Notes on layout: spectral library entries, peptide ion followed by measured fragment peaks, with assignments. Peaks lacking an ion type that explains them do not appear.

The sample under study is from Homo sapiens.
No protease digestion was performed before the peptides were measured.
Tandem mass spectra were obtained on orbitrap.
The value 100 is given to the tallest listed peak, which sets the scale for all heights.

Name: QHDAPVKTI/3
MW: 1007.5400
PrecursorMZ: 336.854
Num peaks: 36
70.063 32 P immonium
72.082 23 V immonium
74.061 9 T immonium
84.045 9 Q-NH3 immonium
84.082 37 K-NH3 immonium
86.097 74 L/I immonium
101.071 5 a1
101.108 3 K immonium
110.072 12 H immonium
132.102 13 y1
169.134 19 internal PV-CO
197.129 14 internal PV
215.140 5 y2-H2O
228.171 36 internal VK
230.151 9 internal KT
233.150 16 y2
248.116 11 b2-H2O
249.098 49 b2-NH3
253.093 5 internal HD
266.126 16 b2
325.223 15 internal PVK
329.220 8 internal VKT
343.232 8 y3-H2O
361.245 40 y3
363.142 32 b3-H2O
364.126 100 b3-NH3
381.153 33 b3
426.274 12 internal PVKT
434.180 27 b4-H2O
435.164 69 b4-NH3
442.300 8 y4-H2O
452.189 36 b4
460.315 19 y4
532.214 11 b5-NH3
557.367 27 y5
631.279 4 b6-NH3
Certainty: 0.99

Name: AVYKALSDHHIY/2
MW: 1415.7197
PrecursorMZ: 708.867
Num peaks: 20
110.069 100 H immonium
136.076 72 Y immonium
143.118 29 a2
171.113 23 b2
223.156 7 internal HI-CO
251.150 19 internal HI
275.124 12 internal HH
292.165 38 internal YK
334.175 6 b3
432.225 15 y3
515.294 8 b5-H2O
533.306 20 b5
561.785 7 b10^2
569.284 12 y4
771.352 8 y6
848.452 6 b8
884.419 8 y7
955.466 37 y8
985.515 48 b9
1083.556 8 y9
Certainty: 0.99

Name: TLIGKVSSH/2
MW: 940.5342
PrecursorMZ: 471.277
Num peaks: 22
72.082 10 V immonium
74.061 6 a1
84.081 12 K-NH3 immonium
86.097 58 L/I immonium
110.072 20 H immonium
156.077 21 y1
186.124 3 internal GK
187.144 100 a2
197.128 3 b2-H2O
215.139 50 b2
225.098 2 y2-H2O
243.109 5 y2
307.666 2 y6^2
330.141 15 y3
364.210 10 y7^2
398.277 2 internal IGKV
420.753 3 y8^2
429.207 13 y4
557.309 5 y5
614.327 52 y6
709.398 3 y7-H2O
727.406 66 y7
Certainty: 0.99

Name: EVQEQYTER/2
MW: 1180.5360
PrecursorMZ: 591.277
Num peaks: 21
84.044 41 E-H2O immonium
101.071 50 Q immonium
102.055 8 a1
136.076 43 Y immonium
175.119 27 y1
201.124 100 a2
211.109 30 b2-H2O
229.118 12 b2
230.115 4 internal QE-CO
240.099 23 internal QE-H2O
258.108 35 internal QE
304.162 9 y2
339.165 29 b3-H2O
405.211 35 y3
468.216 24 b4-H2O
568.274 65 y4
679.302 7 y5-NH3
696.335 46 y5
825.372 82 y6
936.400 21 y7-NH3
953.438 62 y7
Certainty: 0.99